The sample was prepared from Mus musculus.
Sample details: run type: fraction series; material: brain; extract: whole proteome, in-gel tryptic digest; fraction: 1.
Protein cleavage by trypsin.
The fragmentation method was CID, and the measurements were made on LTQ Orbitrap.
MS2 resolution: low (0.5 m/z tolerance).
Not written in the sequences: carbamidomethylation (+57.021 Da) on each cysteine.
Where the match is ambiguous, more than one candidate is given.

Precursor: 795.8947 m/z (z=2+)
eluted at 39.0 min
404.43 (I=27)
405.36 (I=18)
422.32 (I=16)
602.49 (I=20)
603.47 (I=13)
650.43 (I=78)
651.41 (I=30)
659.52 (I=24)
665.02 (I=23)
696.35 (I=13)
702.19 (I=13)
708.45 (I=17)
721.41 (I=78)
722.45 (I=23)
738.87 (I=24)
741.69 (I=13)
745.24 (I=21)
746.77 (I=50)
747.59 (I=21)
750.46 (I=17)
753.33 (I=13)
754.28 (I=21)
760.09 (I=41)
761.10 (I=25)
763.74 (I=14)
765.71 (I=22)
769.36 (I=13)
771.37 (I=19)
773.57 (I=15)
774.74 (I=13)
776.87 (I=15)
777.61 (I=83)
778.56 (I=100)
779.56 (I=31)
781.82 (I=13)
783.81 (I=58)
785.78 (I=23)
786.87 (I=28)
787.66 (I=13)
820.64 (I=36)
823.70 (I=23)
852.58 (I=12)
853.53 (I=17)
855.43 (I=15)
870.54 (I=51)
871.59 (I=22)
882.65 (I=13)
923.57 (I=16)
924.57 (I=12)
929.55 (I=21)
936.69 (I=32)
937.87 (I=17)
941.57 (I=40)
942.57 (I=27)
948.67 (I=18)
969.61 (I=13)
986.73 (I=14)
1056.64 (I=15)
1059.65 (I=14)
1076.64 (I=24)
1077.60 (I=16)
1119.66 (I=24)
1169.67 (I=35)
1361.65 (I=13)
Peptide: DSAIQQQVAN[Deamidated]LQM[Oxidation]K (0.95)
PTMs: deamidation on N10 and oxidation on M13 | Formula: C65H111N19O25S | Theoretical neutral mass: 1589.7719 Da | Share of listed intensity explained: 38% | Cleavages seen: 8 of 13 | Species: Mus musculus | Residues whose order the peaks leave open: D1-A3, I4-Q5, Q12-K14
What each peak is: y3 422.32, y5 650.43, y5 M+1 651.41, y11^2 659.52, y6 721.41, y6 M+1 722.45, b7 771.37, precursor-H2O^2 786.87, y7 820.64, b8-H2O 852.58, b8-NH3 853.53, b8 870.54, b8 M+1 871.59, b9-H2O 923.57, b9 941.57, b9 M+1 942.57, y8 948.67, b10 1056.64, y9 1076.64, y9 M+1 1077.60, b11 1169.67